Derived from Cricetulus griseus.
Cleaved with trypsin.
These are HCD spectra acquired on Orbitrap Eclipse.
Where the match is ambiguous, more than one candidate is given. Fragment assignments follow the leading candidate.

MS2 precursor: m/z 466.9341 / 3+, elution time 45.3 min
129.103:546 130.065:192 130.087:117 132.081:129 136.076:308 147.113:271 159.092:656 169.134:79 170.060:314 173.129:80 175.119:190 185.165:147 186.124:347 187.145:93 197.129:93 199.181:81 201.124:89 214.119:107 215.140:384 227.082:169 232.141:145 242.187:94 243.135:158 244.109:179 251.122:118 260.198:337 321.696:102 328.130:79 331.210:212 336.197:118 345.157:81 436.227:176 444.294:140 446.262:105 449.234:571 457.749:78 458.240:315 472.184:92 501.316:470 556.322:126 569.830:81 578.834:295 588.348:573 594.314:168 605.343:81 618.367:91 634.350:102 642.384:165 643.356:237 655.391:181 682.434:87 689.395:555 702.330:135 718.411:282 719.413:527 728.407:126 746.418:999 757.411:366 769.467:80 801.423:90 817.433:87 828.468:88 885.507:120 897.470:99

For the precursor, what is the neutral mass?
1397.780 Da [(m/z − 1.00728) × 3].

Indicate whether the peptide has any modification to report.
Negative.

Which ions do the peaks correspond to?
y1-H2O 129.103, a2 215.140, y7 757.411, y2 260.198, y11++ 578.834, y1 147.113, y12++ 643.356, b6 642.384, b2 243.135, y8 885.507, y1-NH3 130.087, y12-H2O++ 634.350, b6++ 321.696, y2-H2O 242.187, y11-H2O++ 569.830

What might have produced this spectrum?
IEGTLKGPEVDLK - 99%
Probable co-eluting peptide: WGTSGLVGR, 2+, precursor 466.75. Ions: y1 175.119, y2 232.141, b2 244.109, y3 331.210, b3 345.157, y4 444.294, y5 501.316, y6 588.348, y7 689.395, y8 746.418